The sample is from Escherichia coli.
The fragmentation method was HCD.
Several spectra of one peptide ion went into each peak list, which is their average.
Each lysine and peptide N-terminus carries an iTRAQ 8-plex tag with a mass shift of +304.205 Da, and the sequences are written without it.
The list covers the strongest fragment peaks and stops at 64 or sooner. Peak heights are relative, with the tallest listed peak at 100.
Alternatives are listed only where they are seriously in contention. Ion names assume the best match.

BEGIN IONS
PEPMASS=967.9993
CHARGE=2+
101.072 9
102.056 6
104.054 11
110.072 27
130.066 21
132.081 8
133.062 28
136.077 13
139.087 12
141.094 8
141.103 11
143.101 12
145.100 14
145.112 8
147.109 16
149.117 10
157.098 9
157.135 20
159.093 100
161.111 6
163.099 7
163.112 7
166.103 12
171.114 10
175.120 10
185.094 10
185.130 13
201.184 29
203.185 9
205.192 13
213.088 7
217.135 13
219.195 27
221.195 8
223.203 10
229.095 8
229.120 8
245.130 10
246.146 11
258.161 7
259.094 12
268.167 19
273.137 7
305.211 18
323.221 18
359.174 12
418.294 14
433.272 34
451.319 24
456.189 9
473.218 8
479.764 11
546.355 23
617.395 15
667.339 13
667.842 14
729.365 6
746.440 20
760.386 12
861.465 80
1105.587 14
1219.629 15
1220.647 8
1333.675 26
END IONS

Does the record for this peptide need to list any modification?
The answer is no.

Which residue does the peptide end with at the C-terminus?
The residue is asparagine (N).

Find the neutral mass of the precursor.
The neutral mass is 1933.984 Da, from (m/z − 1.00728) × 2.

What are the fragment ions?
  133.062 y1 +N
  246.146 y2 +L
  433.272 b1 +Q
  546.355 b2 +L
  617.395 b3 +A
  746.440 b4 +E
  861.465 b5 +D
  1105.587 b7 +PF
  1219.629 b8 +N
  1333.675 b9 +N
  229.120 y2-NH3
  359.174 int. PFN
  473.218 int. PFNN
  101.072 Q immonium
  102.056 E immonium
  159.093 W immonium
  305.211 whole tag
  1220.647 b8 iso1

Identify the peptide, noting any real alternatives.
QLAEDPFNNWVALN
Probability: 99%

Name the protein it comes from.
Small ribosomal subunit protein bS1 (rpsA, P0AG67), residues 435 to 448.

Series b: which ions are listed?
b1, b2, b3, b4, b5, b7, b8 and b9.

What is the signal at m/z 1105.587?
The annotation at m/z 1105.587 is b7, which stands for the first 7 residues (QLAEDPF), charge 1+.